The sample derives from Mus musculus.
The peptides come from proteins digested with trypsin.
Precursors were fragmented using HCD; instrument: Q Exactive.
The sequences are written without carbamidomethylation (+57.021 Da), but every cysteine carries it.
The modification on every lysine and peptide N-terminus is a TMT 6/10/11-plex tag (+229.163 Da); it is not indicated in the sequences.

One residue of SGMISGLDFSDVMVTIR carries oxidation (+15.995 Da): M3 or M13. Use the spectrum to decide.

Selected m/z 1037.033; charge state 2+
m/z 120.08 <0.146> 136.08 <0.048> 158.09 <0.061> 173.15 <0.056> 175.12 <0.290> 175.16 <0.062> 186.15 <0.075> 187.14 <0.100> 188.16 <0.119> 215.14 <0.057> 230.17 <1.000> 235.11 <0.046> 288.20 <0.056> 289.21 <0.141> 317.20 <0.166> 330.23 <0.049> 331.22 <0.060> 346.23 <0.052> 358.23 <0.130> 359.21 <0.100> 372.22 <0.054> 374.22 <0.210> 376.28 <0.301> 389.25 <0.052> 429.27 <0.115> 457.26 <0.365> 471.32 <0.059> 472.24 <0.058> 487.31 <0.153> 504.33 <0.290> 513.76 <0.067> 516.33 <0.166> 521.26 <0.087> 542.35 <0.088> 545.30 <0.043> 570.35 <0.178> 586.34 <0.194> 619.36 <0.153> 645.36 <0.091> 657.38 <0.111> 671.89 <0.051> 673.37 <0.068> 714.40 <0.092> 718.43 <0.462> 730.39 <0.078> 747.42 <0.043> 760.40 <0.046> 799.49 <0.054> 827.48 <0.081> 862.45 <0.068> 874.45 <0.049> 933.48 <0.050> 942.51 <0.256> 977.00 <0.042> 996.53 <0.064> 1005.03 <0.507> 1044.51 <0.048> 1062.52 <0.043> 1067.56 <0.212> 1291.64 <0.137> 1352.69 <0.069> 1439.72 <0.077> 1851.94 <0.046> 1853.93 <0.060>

The residue carrying it is M3: SGM[Oxidation]ISGLDFSDVMVTIR. The observation of y5 at 619.36, y6 at 718.43 and y9 at 1067.56 is consistent with M3 and inconsistent with M13.

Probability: 99%
Labelled peaks: imm. F at 120.08; y1-NH3 at 158.09; y1 at 175.12; cleaved tag at 230.17; y2 at 288.20; a1 at 289.21; b1 at 317.20; a2 at 346.23; y3-NH3 at 372.22; b2 at 374.22; y3 at 389.25; b3-CH4SO at 457.26; b3 at 521.26; b4-CH4SO at 570.35; y5 at 619.36; b5-CH4SO at 657.38; b6-CH4SO at 714.40; y6 at 718.43; b7-CH4SO at 827.48; b8-CH4SO at 942.51; precursor-CH4SO++ at 1005.03; y9 at 1067.56; b11-CH4SO at 1291.64; y12 at 1352.69; y13 at 1439.72